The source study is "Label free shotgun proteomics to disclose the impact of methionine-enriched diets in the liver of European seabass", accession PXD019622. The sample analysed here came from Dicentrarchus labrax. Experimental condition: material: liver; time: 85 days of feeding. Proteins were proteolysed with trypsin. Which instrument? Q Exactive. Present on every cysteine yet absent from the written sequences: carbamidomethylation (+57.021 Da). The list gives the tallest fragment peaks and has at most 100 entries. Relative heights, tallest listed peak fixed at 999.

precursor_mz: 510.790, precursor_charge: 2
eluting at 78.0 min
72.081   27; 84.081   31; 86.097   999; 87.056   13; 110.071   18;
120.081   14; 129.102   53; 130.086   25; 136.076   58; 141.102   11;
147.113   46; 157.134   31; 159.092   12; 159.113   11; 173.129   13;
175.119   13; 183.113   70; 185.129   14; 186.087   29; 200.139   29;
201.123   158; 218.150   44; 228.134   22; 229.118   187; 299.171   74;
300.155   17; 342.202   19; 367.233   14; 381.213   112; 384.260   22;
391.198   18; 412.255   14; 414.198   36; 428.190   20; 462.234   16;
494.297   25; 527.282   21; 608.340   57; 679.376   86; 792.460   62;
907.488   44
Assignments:
147.113,y1 +K
218.150,y2 +A
381.213,y3 +Y
494.297,y4 +I
608.340,y5 +N
679.376,y6 +A
792.460,y7 +L
907.488,y8 +D
229.118,b2 +ID
342.202,b3 +L
527.282,b5 +AN
129.102,y1-H2O
130.086,y1-NH3
200.139,y2-H2O
201.123,a2
157.134,int LA-CO
185.129,int LA
186.087,int AN
228.134,int NI
299.171,int LAN
300.155,int DLA
391.198,int NIY
412.255,int LANI
414.198,int DLAN
462.234,int ANIY
84.081,Imm-K-NH3
86.097,Imm-L/I
87.056,Imm-N
136.076,Imm-Y
Possible identities:
- IDLANIYAK (0.99)
Modifications: none; Elemental formula: C47H77N11O14; Intensity explained: 91%; Bond coverage: 8 of 8; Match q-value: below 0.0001